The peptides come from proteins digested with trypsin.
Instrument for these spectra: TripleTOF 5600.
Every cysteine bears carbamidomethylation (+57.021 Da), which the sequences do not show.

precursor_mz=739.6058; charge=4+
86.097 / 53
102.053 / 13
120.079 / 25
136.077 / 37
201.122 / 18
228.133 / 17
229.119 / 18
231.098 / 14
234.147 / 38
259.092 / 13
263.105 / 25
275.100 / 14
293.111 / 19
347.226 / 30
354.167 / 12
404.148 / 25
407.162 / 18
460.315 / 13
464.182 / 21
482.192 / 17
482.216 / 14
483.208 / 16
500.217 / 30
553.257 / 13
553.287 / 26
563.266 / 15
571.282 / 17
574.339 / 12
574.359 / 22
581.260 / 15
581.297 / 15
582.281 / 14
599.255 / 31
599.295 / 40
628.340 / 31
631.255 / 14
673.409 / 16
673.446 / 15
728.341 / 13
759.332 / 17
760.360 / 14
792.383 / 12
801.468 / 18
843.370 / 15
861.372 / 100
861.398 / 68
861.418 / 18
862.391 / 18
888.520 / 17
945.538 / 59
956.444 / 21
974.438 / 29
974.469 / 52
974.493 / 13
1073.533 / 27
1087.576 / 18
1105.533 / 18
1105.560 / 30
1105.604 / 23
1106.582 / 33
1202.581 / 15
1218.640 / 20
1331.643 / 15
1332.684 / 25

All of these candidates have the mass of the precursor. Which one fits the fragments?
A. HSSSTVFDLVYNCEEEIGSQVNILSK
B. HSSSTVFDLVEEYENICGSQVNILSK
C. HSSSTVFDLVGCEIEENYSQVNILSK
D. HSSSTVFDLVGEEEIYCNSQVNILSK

B, which is HSSSTVFDLVEEYENICGSQVNILSK.

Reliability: firm
Annotated peaks:
86.097	immonium L/I
120.079	immonium F
136.077	immonium Y
201.122	internal-TV
228.133	internal-NI
229.119	internal-DL
231.098	internal-EE-CO
234.147	y2
259.092	internal-EE
263.105	internal-FD
293.111	internal-EY
347.226	y3
460.315	y4
482.192	b5-H2O
500.217	b5
553.287	y10++
574.359	y5
581.260	b6-H2O
728.341	b7-H2O
801.468	y7
843.370	b8-H2O
861.372	b8
888.520	y8
945.538	y9
956.444	b9-H2O
974.469	b9
1073.533	b10
1087.576	y10-H2O
1105.533	y19++
1105.560	y10
1202.581	b11
1218.640	y11
1332.684	y12